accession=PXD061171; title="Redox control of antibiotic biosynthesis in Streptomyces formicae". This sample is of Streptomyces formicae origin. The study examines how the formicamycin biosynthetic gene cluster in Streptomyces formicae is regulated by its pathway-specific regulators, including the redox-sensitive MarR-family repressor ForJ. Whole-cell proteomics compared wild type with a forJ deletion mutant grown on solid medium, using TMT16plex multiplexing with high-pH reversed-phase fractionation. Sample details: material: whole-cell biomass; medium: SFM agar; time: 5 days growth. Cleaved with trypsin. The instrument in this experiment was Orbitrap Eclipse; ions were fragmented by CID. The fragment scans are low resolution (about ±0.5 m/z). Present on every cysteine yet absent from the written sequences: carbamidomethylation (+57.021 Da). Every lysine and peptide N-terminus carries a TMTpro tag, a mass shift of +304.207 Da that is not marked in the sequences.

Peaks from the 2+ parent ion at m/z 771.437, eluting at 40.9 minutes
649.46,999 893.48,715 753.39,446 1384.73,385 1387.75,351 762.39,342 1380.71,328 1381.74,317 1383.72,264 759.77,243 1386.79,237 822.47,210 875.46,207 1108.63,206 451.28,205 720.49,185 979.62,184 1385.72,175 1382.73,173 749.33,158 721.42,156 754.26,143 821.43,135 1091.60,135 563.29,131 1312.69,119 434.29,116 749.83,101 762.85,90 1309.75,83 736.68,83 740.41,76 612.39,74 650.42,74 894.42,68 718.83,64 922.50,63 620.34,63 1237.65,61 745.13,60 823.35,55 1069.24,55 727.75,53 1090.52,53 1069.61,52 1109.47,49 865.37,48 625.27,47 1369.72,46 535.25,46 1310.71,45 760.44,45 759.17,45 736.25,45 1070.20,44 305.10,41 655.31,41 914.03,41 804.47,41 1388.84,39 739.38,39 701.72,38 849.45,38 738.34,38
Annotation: 434.29 [b_1+], 451.28 [y_1+], 563.29 [b_2+], 620.34 [b_3+], 649.46 [y_3+], 650.42 [y_3+ M+1], 720.49 [y_4+], 721.42 [b_4+], 762.39 [precursor-H2O++], 821.43 [y_5+], 822.47 [b_5+], 823.35 [b_5+ M+1], 875.46 [b_6-H2O+], 893.48 [b_6+], 894.42 [b_6+ M+1], 922.50 [y_6+], 979.62 [y_7+], 1091.60 [b_8+], 1108.63 [y_8+], 1109.47 [y_8+ M+1]
Best candidate: EEGTTAPTK
Reliability: very high
Modified residues: only the fixed ones | Elemental formula: C54[13C]14H114N12[15N]4O23 | Monoisotopic mass: 1540.8594 Da | Intensity explained: 46% | Species: Streptomyces formicae | Order not shown by the fragments: P7-T8